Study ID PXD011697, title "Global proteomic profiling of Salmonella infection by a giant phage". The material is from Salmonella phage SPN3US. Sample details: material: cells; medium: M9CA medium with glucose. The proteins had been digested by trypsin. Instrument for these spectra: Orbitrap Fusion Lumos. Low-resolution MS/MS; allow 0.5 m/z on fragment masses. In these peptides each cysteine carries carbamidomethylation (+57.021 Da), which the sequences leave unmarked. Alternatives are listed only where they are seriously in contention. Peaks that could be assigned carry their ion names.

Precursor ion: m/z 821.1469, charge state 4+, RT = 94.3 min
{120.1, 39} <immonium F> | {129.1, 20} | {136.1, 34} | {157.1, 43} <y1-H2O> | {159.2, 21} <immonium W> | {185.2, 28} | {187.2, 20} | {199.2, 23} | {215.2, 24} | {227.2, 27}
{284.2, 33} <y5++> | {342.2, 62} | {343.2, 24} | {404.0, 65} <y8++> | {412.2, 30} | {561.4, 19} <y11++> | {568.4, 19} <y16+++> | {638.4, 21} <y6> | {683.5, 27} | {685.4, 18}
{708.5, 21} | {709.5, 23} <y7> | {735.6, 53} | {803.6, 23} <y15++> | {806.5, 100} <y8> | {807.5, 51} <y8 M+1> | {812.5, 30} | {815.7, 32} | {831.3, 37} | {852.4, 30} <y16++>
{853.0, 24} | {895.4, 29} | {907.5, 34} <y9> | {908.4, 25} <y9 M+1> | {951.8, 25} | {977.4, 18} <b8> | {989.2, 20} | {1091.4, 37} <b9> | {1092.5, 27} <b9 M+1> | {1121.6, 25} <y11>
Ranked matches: {"M[+15.9949]ELHSDTFNPEDFPWQGLTLTPAAAAHIR": "fairly confident, 90%"}
Matched intensity: 52% | Bonds covered: 10 of 28 | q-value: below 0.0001 | Neutral mass: 3280.558 Da | Order not shown by the fragments: M1-F8, P10-F13, W15-L18, T19-L20, A25-R29